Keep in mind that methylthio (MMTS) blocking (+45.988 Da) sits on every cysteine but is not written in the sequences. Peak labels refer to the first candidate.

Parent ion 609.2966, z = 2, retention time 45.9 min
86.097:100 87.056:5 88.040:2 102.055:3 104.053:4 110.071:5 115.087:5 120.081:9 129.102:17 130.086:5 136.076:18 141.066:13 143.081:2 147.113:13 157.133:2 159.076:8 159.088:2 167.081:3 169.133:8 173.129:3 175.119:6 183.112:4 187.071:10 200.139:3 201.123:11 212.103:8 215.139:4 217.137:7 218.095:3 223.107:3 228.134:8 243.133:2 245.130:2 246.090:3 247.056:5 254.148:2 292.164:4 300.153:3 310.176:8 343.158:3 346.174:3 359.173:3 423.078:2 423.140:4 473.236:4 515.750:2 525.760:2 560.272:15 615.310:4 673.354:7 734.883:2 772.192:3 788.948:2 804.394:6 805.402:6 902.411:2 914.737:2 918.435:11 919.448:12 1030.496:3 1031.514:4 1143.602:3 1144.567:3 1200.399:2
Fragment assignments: 86.10 [immonium L/I], 87.06 [immonium N], 88.04 [immonium D], 104.05 [immonium M], 129.10 [y1-H2O], 130.09 [y1-NH3], 136.08 [immonium Y], 147.11 [y1], 159.08 [a2], 173.13 [internal LS-CO], 183.11 [internal LS-H2O], 187.07 [b2], 200.14 [internal IN-CO], 201.12 [internal LS], 217.14 [internal ML-CO], 218.10 [internal NM-CO], 228.13 [internal IN], 245.13 [internal ML], 246.09 [internal NM], 292.16 [y2-H2O], 300.15 [b3], 310.18 [y2], 343.16 [internal DIN], 359.17 [internal INM], 473.24 [y3], 560.27 [y4], 673.35 [y5], 804.39 [y6], 805.40 [y6 iso1], 918.44 [y7], 1031.51 [y8]
Rank 1: ADINMLSYYK - high
Monoisotopic mass: 1216.5798 Da | Precursor mass error: -1.0 ppm | Cleavages seen: 8 of 9 | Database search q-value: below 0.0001 | Organism: Diaphorina citri | Neutral mass: 1216.579 Da

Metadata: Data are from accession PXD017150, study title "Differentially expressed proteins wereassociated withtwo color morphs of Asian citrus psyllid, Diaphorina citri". Organism(s): Diaphorina citri. Enzyme: trypsin. Instrument of acquisition: Q Exactive.